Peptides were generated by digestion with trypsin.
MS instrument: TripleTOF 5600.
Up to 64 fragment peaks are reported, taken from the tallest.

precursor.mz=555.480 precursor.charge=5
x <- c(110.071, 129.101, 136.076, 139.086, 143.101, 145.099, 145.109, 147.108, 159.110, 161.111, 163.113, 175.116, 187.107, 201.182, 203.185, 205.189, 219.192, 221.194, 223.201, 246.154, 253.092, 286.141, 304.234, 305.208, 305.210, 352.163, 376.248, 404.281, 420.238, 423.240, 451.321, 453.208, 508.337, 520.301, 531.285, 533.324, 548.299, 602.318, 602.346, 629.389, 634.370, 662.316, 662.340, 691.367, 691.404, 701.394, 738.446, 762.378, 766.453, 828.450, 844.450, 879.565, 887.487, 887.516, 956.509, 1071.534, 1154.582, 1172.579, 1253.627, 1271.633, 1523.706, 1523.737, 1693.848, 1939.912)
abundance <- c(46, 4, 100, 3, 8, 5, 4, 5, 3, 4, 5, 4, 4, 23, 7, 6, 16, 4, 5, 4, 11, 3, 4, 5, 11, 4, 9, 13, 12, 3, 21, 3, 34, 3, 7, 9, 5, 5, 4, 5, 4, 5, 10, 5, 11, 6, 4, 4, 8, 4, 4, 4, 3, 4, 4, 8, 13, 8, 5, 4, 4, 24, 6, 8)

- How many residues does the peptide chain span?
  19 residues long.

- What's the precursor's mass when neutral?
  That works out to 2772.364 Da: (m/z − 1.00728) × 5.

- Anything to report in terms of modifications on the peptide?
  Yes. Modification(s): an iTRAQ 8-plex tag on the N-terminus and an iTRAQ 8-plex tag on K19.

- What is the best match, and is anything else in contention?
  #1 [+304.2054]-VETGHQDTVHDVAMDYYGK[+304.2054] - 99%

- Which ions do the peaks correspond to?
  - 451.321: y1 +K[+304.2054]
- 508.337: y2 +G
- 404.281: b1 +[+304.2054]-V
- 533.324: b2 +E
- 634.370: b3 +T
- 828.450: b5 +GH
- 956.509: b6 +Q
- 1071.534: b7 +D
- 1172.579: b8 +T
- 1523.737: b11 +VHD
- 762.378: b11^2
- 1693.848: b13 +VA
- 1939.912: b15 +MD
- 1154.582: b8-H2O
- 253.092: internal HD
- 286.141: internal DVA
- 352.163: internal VHD
- 453.208: internal DTVH
- 110.071: Imm-H
- 136.076: Imm-Y
- 305.210: cleaved tag

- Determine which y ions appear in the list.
  y1 and y2.

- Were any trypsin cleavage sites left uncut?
  None present.

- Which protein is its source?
  Phosphatidate cytidylyltransferase (Ahy_A07g031246, A0A445C3C3), residues 373 to 391; number of other genes with the same peptide: 2.

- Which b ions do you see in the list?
  b1, b2, b3, b5, b6, b7, b8, b11, b13 and b15.